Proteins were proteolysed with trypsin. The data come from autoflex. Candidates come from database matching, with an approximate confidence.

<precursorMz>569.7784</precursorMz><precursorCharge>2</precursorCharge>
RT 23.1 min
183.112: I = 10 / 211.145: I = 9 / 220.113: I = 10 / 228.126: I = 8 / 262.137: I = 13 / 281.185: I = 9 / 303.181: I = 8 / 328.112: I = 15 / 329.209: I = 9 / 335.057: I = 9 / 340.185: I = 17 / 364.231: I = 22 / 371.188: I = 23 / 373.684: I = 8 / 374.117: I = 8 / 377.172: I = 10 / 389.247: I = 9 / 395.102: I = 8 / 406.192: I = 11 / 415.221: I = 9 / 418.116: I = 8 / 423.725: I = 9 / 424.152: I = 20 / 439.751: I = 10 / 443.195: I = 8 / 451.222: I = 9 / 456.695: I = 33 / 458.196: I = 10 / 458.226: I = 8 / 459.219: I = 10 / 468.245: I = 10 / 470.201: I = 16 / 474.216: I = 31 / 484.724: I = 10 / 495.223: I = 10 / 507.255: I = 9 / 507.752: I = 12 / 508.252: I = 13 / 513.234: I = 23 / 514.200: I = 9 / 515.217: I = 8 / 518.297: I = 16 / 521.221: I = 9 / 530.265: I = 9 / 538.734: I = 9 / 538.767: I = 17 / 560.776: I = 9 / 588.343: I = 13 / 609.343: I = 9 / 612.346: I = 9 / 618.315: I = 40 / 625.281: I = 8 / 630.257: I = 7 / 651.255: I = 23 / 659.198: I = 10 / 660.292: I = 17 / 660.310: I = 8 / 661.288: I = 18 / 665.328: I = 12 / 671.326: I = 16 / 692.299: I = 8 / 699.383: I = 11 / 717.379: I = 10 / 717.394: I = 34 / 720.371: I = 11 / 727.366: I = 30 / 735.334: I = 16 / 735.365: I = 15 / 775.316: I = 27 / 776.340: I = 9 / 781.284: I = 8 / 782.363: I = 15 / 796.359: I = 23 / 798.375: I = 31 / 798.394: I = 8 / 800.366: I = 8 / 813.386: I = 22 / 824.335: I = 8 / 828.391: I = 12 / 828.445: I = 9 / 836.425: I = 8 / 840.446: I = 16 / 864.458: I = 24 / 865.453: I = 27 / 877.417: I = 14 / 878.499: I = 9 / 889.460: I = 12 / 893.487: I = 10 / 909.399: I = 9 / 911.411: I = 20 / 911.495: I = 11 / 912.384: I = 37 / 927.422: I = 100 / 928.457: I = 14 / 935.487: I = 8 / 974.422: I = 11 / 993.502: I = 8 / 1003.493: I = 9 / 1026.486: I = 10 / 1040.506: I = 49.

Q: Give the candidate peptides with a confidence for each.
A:
1. ILHDWPDDK [very high]

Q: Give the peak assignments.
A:
262.14: y2
364.23: b3
377.17: y3
456.70: y7²⁺
474.22: y4
513.23: y8²⁺
560.78: parent-H2O²⁺
660.29: y5
665.33: b5
775.32: y6
877.42: b7
912.38: y7
974.42: b8-H2O

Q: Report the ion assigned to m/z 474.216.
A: m/z 474.216 is y4: the last 4 residues (PDDK), charge 1+.

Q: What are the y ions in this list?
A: y2, y3, y4, y5, y6, y7 and y8.